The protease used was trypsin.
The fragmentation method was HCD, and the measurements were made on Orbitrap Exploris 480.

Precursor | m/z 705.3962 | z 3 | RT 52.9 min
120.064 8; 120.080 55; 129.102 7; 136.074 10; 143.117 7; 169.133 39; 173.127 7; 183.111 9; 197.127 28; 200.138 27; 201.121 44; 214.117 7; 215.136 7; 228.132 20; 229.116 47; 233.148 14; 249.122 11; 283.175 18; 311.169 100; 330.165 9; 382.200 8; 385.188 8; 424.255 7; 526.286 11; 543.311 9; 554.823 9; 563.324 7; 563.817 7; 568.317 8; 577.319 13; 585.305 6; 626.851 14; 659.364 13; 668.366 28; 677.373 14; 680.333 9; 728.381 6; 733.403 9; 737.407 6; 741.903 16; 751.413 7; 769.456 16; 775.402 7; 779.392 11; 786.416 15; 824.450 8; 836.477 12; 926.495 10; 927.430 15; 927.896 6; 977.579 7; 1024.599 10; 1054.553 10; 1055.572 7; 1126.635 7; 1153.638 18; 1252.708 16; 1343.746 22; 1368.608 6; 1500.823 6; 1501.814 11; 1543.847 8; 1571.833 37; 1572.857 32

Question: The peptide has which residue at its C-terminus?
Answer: T, that is, threonine.

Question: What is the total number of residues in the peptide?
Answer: Length: 20 residues.

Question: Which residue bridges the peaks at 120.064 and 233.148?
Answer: The gap amounts to 113.084; the matching residue is leucine or isoleucine (L/I) at residue mass 113.084.

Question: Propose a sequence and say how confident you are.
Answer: VETGILRPGMVVTFAPVNIT
Reliability: 0.99

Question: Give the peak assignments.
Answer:
y1	120.064
immonium F	120.080
PV-CO internal	169.133
PV internal	197.127
NI-CO internal	200.138
a2	201.121
VN internal	214.117
y2-H2O	215.136
NI internal	228.132
b2	229.116
y2	233.148
TF internal	249.122
PVN internal	311.169
b3	330.165
PGMV internal	385.188
PVNI internal	424.255
y5-NH3	526.286
y5	543.311
b11-H2O++	568.317
b11++	577.319
PGMVVT internal	585.305
b12++	626.851
b13-H2O++	668.366
b13++	677.373
b14-H2O++	741.903
y14++	751.413
b7	769.456
b15++	786.416
b10	1054.553
b11	1153.638
b12	1252.708
b14	1500.823
y14	1501.814
a15	1543.847
b15	1571.833

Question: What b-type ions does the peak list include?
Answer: b2, b3, b7, b10, b11, b12, b13, b14 and b15.

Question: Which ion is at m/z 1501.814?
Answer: The m/z 1501.814 peak is y14, meaning the last 14 residues (RPGMVVTFAPVNIT), charge 1+.

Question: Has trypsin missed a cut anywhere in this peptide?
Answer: No missed sites.